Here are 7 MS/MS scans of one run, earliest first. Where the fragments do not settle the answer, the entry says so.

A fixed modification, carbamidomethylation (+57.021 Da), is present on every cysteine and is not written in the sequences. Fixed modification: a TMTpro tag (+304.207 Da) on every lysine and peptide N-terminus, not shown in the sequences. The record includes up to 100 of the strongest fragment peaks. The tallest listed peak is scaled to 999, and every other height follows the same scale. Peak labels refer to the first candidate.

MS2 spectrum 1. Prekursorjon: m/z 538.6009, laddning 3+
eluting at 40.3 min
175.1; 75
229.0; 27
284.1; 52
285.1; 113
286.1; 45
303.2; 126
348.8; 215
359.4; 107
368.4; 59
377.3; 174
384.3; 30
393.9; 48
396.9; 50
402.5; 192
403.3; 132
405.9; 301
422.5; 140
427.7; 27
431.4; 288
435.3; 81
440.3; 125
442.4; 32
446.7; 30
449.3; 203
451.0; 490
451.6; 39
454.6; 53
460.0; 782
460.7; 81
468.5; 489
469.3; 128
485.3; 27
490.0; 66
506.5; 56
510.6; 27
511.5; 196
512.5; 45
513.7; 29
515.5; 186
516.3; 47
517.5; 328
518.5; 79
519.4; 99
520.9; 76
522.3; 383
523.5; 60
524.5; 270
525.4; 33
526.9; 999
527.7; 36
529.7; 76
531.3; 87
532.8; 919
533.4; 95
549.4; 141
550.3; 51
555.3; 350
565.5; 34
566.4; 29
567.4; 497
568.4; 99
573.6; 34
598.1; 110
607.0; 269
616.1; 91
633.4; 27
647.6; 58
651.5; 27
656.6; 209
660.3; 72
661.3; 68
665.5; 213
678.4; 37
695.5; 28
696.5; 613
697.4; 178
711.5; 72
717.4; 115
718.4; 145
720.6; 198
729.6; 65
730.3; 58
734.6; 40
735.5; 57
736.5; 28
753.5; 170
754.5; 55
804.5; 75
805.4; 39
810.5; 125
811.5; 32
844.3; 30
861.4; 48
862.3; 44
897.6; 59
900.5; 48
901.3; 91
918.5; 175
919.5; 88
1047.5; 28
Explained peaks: -
Assignment: unknown
Precursor neutral mass: 1612.781 Da

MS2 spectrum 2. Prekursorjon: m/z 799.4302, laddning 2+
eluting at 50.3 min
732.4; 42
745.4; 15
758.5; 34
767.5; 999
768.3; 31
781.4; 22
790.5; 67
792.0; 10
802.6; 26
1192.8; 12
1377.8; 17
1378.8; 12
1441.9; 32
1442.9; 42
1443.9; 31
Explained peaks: 790.5 is parent-18(2+), 802.6 is y7
Assignment: TM(ox)QDVQLTVSR
Reliability: 60%
Next best: anything else, 40%
Precursor neutral mass: 1596.846 Da

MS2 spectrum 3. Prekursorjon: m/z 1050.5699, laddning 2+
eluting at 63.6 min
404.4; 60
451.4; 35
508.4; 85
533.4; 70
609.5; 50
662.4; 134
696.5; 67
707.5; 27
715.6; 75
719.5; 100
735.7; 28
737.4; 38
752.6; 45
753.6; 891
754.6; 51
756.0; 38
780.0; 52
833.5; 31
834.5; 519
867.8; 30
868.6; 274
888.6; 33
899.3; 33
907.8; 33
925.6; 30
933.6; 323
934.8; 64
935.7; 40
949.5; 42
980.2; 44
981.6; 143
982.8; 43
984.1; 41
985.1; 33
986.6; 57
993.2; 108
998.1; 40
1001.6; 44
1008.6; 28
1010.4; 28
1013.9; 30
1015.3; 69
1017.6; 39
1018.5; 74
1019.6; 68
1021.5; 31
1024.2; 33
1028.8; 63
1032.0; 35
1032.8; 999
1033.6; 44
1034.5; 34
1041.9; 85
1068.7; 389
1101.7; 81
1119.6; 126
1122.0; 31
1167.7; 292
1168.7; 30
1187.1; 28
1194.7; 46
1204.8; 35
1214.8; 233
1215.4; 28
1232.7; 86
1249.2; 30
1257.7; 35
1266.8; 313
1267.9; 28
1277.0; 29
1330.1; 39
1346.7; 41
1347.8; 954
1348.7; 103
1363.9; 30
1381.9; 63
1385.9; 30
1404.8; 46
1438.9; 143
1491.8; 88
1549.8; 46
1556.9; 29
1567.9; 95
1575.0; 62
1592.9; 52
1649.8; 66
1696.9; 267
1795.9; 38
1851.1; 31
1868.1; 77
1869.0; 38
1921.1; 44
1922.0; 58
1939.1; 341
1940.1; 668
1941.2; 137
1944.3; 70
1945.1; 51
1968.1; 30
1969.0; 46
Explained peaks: 404.4 is b1, 451.4 is y1, 508.4 is y2, 533.4 is b2, 609.5 is y3, 662.4 is b3, 696.5 is y4, 719.5 is b4, 753.6 is y5, 754.6 is y5 isotope, 834.5 is b5, 868.6 is y6, 933.6 is b6, 934.8 is b6 isotope, 981.6 is y7, 1032.8 is b7, 1033.6 is b7 isotope, 1041.9 is parent-18(2+), 1068.7 is y8, 1101.7 is b8-18, 1119.6 is b8, 1167.7 is y9, 1168.7 is y9 isotope, 1204.8 is a9, 1214.8 is b9-18, 1232.7 is b9, 1266.8 is y10, 1267.9 is y10 isotope, 1347.8 is b10, 1348.7 is b10 isotope, 1363.9 is y11-18, 1381.9 is y11, 1404.8 is b11, 1438.9 is y12, 1491.8 is b12, 1549.8 is y13-18, 1567.9 is y13, 1592.9 is b13, 1649.8 is b14, 1696.9 is y14
Assignment: VEEGDVVSIDGSTGK
Reliability: 99%
Chemical formula: C77[13C]14H152N18[15N]4O33; Cleavages seen: 14 of 14; Precursor neutral mass: 2099.125 Da

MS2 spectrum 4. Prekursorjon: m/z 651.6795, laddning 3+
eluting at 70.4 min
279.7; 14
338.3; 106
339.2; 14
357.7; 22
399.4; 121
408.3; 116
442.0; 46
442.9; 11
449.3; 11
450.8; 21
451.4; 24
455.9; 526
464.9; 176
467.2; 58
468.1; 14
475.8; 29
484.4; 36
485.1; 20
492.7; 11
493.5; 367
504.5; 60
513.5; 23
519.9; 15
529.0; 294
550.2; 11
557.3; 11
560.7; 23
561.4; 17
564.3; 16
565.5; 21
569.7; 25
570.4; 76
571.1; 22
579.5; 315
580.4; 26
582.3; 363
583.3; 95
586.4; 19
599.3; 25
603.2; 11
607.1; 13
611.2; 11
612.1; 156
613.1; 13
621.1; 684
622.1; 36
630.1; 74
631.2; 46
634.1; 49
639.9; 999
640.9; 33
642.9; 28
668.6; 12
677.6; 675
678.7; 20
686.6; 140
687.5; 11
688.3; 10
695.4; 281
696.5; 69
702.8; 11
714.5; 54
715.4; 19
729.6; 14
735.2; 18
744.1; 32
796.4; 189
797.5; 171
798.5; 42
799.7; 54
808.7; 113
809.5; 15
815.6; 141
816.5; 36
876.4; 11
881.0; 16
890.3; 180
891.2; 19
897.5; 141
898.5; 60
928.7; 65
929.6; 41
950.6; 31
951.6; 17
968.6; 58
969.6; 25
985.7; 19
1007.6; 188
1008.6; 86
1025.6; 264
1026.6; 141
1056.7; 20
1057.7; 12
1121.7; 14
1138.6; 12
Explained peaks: 338.3 is y2, 408.3 is b5(2+), 464.9 is b6(2+), 484.4 is b7-18(2+), 493.5 is b7(2+), 513.5 is y9(2+), 529.0 is b8(2+), 579.5 is b9(2+), 582.3 is y4, 583.3 is y4 isotope, 677.6 is b11-18(2+), 686.6 is b11(2+), 695.4 is y5, 714.5 is b4, 715.4 is b4 isotope, 744.1 is b12(2+), 796.4 is y6, 808.7 is b13(2+), 815.6 is b5, 816.5 is b5 isotope, 890.3 is b14(2+), 897.5 is y7, 898.5 is y7 isotope, 928.7 is b6, 929.6 is b6 isotope, 1007.6 is y9-18, 1008.6 is y9-18 isotope, 1025.6 is y9, 1026.6 is y9 isotope, 1056.7 is b8, 1057.7 is b8 isotope
Assignment: GE(-h2o)LQTIGATTLDEYR
Reliability: 80%
Next best: anything else, 20%
Precursor neutral mass: 1952.017 Da

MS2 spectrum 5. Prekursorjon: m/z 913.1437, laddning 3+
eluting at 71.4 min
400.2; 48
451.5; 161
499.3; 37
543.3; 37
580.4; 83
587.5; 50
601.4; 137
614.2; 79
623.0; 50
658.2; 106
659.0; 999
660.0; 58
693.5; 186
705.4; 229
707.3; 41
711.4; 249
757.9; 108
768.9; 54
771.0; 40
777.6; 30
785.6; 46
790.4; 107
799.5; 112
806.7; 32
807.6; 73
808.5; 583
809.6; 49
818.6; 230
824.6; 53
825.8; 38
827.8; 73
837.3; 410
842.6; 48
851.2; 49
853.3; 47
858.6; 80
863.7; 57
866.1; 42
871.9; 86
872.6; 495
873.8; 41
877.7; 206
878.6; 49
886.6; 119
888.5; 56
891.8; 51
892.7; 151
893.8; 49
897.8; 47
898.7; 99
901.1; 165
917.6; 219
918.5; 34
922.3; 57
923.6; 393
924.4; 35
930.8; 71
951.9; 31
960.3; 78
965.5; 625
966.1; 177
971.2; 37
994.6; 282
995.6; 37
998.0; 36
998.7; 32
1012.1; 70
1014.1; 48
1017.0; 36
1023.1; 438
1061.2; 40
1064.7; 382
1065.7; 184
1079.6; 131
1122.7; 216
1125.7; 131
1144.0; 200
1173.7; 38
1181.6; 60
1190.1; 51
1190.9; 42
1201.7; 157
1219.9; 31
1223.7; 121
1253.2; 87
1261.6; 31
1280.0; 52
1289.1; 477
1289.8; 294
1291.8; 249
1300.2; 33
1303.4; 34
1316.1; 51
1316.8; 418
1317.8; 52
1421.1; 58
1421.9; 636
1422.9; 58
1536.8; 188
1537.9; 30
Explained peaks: 451.5 is y1, 580.4 is y2, 601.4 is b8(2+), 659.0 is b9(2+), 693.5 is y3, 705.4 is b4, 711.4 is y11(2+), 757.9 is b11(2+), 768.9 is y12(2+), 799.5 is b12-18(2+), 808.5 is y4, 809.6 is y4 isotope, 818.6 is b5, 837.3 is b13(2+) or y13(2+), 872.6 is b14(2+), 917.6 is b6, 918.5 is b6 isotope, 923.6 is y5, 924.4 is y5 isotope, 965.5 is b16(2+), 994.6 is y6, 995.6 is y6 isotope, 1017.0 is y16(2+), 1023.1 is b17(2+), 1064.7 is b7, 1065.7 is y7, 1079.6 is b18(2+), 1122.7 is y8, 1144.0 is b19(2+), 1181.6 is y19(2+), 1201.7 is b8, 1223.7 is y9, 1316.8 is b9, 1317.8 is b9 isotope, 1421.9 is y11, 1422.9 is y11 isotope, 1536.8 is y12, 1537.9 is y12 isotope
Assignment: AAEELVFHDPTTGAAN(deam)DIEK
Reliability: 99%
Chemical formula: C108[13C]14H191N25[15N]4O41; Cleavages seen: 16 of 19; From protein: ATP-dependent zinc metalloprotease FtsH (ftsH, A0A5P2D8G9); Precursor neutral mass: 2736.409 Da

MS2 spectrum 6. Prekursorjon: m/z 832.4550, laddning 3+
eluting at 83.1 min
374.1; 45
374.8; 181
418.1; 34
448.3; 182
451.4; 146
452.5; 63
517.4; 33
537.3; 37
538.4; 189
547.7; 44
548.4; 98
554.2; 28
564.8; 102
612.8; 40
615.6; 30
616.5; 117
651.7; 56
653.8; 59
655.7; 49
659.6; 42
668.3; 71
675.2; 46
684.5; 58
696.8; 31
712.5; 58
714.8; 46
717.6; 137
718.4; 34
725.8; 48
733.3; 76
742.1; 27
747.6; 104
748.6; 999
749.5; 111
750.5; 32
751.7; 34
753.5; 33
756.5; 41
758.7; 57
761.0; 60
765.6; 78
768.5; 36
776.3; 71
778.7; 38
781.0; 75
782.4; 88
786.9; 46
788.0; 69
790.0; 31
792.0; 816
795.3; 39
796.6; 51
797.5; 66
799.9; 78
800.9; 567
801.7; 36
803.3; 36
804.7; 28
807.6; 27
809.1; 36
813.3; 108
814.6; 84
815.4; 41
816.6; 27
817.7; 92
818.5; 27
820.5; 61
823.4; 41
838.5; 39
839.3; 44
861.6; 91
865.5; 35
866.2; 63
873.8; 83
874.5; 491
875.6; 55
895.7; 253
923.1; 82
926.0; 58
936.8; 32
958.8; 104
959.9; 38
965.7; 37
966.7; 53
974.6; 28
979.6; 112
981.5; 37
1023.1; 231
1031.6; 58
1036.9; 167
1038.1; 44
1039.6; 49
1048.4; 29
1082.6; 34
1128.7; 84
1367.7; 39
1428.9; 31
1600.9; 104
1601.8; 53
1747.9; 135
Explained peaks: 374.8 is y4(2+), 448.3 is y5(2+), 451.4 is y1, 517.4 is b2, 538.4 is y2, 616.5 is b3, 717.6 is b4 or y11-18(2+), 748.6 is y4, 749.5 is y4 isotope, 792.0 is b13-18(2+), 796.6 is b5-18, 800.9 is b13(2+), 874.5 is b14(2+), 895.7 is y5, 923.1 is b15(2+), 966.7 is y6, 979.6 is b16(2+), 1023.1 is b17(2+), 1039.6 is y17(2+), 1600.9 is b13, 1601.8 is b13 isotope, 1747.9 is b14
Assignment: IVVTPDDGTDE(-h2o)TAFPISK
Reliability: 20%
Next best: IVVTPDDGTD(-h2o)ETAFPISK, 15%; IVVTPD(-h2o)DGTDETAFPISK, 15%; IVVTPDD(-h2o)GTDETAFPISK, 15%; anything else, 35%
Precursor neutral mass: 2494.343 Da

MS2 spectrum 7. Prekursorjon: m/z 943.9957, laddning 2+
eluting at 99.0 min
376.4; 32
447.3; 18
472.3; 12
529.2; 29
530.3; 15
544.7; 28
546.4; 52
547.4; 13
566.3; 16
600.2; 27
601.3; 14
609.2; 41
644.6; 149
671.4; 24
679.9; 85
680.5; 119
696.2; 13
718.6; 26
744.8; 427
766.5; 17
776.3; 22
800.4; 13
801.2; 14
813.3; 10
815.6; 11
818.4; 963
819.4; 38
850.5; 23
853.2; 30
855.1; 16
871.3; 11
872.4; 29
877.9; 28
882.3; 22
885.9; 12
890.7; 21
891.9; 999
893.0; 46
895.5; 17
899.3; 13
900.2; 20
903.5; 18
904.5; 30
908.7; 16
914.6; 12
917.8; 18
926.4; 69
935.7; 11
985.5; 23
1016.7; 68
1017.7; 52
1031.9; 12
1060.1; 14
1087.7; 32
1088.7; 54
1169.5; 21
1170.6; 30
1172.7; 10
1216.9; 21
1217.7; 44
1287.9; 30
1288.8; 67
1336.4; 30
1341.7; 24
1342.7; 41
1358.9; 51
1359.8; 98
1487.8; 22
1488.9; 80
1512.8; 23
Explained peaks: 376.4 is b1, 529.2 is y4, 546.4 is b3, 547.4 is b3 isotope, 600.2 is y5, 601.3 is y5 isotope, 671.4 is y6, 718.6 is b5, 1016.7 is b8, 1017.7 is b8 isotope, 1087.7 is b9, 1169.5 is y11, 1216.9 is b10, 1287.9 is b11, 1358.9 is b12, 1487.8 is b13
Assignment: AAVTAGQIAEAAEFFS
Reliability: 90%
Chemical formula: C79[13C]7H132N18[15N]2O27; Cleavages seen: 9 of 15; From protein: Pyruvate, phosphate dikinase (DEJ46_27030, A0A5P2AVK7); Precursor neutral mass: 1885.977 Da

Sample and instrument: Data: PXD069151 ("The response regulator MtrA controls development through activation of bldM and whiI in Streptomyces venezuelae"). Species sampled: Streptomyces venezuelae. The study asks how the response regulator MtrA controls development in Streptomyces venezuelae, whose deletion mutant is bald on R2YE but sporulates on MYM agar. Wild-type and mtrA deletion strains were grown on MYM or R2YE (without glucose) agar and compared by TMT-multiplexed proteomics. Conditions of this sample: strain: NRRL B-65442; material: mycelium from agar colonies; time: 5 days; mixed channels: wild type and mtrA deletion, each on MYM agar and R2YE agar; genome: NZ_CP018074.1. Cleaved with trypsin. Instrument: Orbitrap Eclipse (fragmentation by CID). Fragment m/z values are accurate only to about 0.5.